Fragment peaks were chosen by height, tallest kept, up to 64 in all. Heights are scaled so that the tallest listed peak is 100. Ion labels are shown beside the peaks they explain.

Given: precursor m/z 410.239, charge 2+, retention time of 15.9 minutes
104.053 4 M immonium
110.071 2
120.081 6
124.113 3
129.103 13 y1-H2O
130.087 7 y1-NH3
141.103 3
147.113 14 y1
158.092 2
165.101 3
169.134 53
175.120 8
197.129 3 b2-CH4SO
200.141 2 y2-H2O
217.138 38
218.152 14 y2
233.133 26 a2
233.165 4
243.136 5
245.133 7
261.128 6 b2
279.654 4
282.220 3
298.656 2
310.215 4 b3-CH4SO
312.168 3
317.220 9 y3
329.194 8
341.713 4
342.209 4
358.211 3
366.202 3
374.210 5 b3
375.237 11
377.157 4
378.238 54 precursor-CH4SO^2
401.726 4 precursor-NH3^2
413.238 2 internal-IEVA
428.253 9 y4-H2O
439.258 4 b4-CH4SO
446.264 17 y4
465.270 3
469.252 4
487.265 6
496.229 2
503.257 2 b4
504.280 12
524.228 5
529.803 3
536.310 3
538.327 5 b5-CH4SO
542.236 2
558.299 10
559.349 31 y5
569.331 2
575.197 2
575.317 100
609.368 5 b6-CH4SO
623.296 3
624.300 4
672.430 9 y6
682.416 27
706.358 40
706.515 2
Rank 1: M[+15.9949]LIEVAK - 99%
Chemical formula: C36H66N8O11S | Backbone bonds with an ion: 6 of 6 | Neutral mass: 818.463 Da

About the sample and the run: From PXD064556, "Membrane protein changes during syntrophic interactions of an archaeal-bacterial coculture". Species in the dataset: Nitratidesulfovibrio vulgaris str. Hildenborough and Methanococcus maripaludis S2. Protein cleavage by trypsin. Acquisition details: instrument Orbitrap Exploris 480, fragmentation HCD.